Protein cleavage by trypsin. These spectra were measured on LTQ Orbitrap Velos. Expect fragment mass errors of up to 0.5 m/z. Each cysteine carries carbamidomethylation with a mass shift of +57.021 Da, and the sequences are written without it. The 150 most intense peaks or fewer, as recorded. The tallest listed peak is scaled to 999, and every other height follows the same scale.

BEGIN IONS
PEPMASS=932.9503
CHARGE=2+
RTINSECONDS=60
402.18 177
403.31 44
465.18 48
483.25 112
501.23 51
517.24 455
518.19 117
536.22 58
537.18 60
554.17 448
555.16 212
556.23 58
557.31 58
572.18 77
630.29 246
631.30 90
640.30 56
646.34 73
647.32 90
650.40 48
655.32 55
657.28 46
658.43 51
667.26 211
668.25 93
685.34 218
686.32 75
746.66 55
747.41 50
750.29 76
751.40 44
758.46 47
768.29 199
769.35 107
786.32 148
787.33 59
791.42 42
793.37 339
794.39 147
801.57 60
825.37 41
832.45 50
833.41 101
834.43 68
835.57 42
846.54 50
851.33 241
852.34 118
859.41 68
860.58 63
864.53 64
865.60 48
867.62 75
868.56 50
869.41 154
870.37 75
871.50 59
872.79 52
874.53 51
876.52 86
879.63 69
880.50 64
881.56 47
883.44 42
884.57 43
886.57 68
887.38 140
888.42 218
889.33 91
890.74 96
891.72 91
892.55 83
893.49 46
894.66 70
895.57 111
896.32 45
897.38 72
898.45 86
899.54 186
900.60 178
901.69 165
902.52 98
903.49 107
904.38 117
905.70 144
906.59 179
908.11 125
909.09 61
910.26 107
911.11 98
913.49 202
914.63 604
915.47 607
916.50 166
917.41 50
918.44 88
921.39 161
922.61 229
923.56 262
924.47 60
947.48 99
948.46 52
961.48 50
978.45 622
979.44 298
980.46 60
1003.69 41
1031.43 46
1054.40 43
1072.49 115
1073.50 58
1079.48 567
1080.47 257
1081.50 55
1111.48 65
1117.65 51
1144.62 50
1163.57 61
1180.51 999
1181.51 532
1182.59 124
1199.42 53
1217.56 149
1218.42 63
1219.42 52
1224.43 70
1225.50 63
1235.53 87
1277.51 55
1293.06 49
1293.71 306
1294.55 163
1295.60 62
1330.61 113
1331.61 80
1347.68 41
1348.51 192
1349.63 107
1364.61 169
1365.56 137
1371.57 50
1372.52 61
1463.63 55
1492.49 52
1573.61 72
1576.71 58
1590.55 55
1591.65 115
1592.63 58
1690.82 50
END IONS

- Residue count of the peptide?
  Number of residues: 17.

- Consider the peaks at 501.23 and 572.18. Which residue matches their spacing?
  That is a gap of 70.95, so it matches alanine (A) (residue mass 71.04).

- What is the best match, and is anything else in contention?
  EGGEQALTTGQYIDLNR
Confidence: 99%
Other candidates: nothing close

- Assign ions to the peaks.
  402.18 → y3
517.24 → y4
630.29 → y5
793.37 → y6
921.39 → y7
978.45 → y8
1079.48 → y9
1180.51 → y10
1293.71 → y11
647.32 → y11++
1364.61 → y12
501.23 → b5
572.18 → b6
685.34 → b7
786.32 → b8
887.38 → b9
1072.49 → b11
1235.53 → b12
1348.51 → b13
1463.63 → b14
1576.71 → b15
1690.82 → b16
904.38 → y7-NH3
961.48 → y8-NH3
1163.57 → y10-NH3
1347.68 → y12-NH3
554.17 → b6-H2O
667.26 → b7-H2O
768.29 → b8-H2O
869.41 → b9-H2O
1054.40 → b11-H2O
1217.56 → b12-H2O
1330.61 → b13-H2O
657.28 → a7
403.31 → y3 M+1
518.19 → y4 M+1
631.30 → y5 M+1
686.32 → b7 M+1
769.35 → b8-H2O M+1
787.33 → b8 M+1
794.39 → y6 M+1
979.44 → y8 M+1
1073.50 → b11 M+1
1080.47 → y9 M+1
1181.51 → y10 M+1
1294.55 → y11 M+1
1349.63 → b13 M+1
1365.56 → y12 M+1

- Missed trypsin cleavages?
  There are none.